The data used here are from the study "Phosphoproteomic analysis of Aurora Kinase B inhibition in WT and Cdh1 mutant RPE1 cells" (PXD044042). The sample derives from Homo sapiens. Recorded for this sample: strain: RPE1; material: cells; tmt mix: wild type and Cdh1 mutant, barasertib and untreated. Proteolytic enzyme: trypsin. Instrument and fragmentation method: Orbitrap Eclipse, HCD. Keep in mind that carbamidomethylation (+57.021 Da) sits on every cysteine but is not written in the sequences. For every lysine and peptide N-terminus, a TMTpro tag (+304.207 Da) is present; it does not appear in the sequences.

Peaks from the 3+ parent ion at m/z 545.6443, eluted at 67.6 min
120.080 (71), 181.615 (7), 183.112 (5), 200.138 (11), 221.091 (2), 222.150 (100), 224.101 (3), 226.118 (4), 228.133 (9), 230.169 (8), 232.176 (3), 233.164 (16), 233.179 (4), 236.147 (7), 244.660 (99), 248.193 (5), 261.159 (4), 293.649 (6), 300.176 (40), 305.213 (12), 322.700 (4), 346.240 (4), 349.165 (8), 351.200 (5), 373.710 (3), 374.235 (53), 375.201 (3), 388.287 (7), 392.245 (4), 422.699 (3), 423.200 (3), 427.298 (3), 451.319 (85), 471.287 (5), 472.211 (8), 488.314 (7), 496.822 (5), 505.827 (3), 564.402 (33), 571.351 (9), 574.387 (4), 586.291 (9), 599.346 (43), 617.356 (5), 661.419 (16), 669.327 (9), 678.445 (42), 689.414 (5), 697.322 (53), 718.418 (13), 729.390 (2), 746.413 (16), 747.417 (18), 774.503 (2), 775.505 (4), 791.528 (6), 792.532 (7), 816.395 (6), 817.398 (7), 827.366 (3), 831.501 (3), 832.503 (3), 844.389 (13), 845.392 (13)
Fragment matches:
* 451.319 = y1 +K
* 564.402 = y2 +L
* 678.445 = y3 +N
* 791.528 = y4 +I
* 472.211 = b1 +S[Phospho]
* 697.322 = b3 +PQ
* 844.389 = b4 +F
* 661.419 = y3-NH3
* 774.503 = y4-NH3
* 471.287 = b2-H3PO4
* 599.346 = b3-H3PO4
* 746.413 = b4-H3PO4
* 827.366 = b4-NH3
* 669.327 = a3
* 816.395 = a4
* 200.138 = internal IN-CO
* 226.118 = internal PQ
* 228.133 = internal IN
* 233.164 = internal FI-CO
* 261.159 = internal FI
* 375.201 = internal FIN
* 120.080 = immonium F
* 305.213 = tag ion
* 845.392 = b4 M+1
Candidates, best first: {"S[Phospho]PQFINLK": "high"}
Theoretical neutral mass: 1633.9090 Da
Matched intensity: 50%
Protein: PHD finger protein 3 (PHF3, Q92576)
Protein's organism: Homo sapiens
Precursor neutral mass: 1633.911 Da